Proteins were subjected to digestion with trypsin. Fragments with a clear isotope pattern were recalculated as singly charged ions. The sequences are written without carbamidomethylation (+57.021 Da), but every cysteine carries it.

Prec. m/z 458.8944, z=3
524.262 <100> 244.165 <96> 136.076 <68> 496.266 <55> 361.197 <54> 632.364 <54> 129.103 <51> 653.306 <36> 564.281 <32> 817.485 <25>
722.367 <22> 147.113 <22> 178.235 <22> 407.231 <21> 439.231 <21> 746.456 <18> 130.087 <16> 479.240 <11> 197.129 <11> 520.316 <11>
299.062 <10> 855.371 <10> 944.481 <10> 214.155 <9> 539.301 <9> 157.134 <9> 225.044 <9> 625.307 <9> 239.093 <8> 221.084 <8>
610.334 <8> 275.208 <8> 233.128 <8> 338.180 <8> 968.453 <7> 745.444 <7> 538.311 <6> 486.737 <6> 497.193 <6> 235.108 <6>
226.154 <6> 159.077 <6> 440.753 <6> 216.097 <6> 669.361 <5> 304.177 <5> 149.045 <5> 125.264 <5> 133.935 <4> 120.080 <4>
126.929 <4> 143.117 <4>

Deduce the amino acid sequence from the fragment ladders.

For the precursor at m/z 458.8944 in charge state 3+, the neutral mass is 1373.661 Da.

y series, reading in from the C-terminus, initial value water plus a proton (19.018):
y1 147.113: +128.095 = K
y2 244.165: +97.052 = P
y3 407.231: +163.066 = Y
y4 520.316: +113.085 = L/I
y6 722.367: +202.051 = a gap that may be D + S (this step gives no order)
What is left from the last y ion to MH+: 652.30 = a gap (residues unknown)

Starting from a proton (1.007), the b series reads from the N-terminus:
b2 304.177: +303.170 = a gap that may be F + R (this step gives no order)
b3 361.197: +57.020 = G
b4 524.262: +163.065 = Y
b5 653.306: +129.044 = E
b7 855.371: +202.065 = a gap that may be A + M, or D + S (this step gives no order)
b8 968.453: +113.082 = L/I
Remaining mass between the last b ion and MH+ - H2O: 388.21 = a gap (residues unknown)

These steps get as far as (303.170 Da)GYE(202.065 Da)LYPK, leaving the gaps open. Any L could be I.

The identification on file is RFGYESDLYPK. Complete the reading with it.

- RF: calculated 303.170, observed 303.170
- SD: calculated 202.059, observed 202.065
Its calculated mass is 1373.662 Da, and the precursor gives 1373.661.

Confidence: secure
Peak assignments: immonium F = 120.080; y1-H2O+ = 129.103; y1-NH3+ = 130.087; immonium Y = 136.076; y1+ = 147.113; y2-H2O+ = 226.154; y2+ = 244.165; b2+ = 304.177; b3+ = 361.197; y3+ = 407.231; a4+ = 496.266; y4+ = 520.316; b4+ = 524.262; a5+ = 625.307; b5+ = 653.306; y6+ = 722.367; b7+ = 855.371; b8+ = 968.453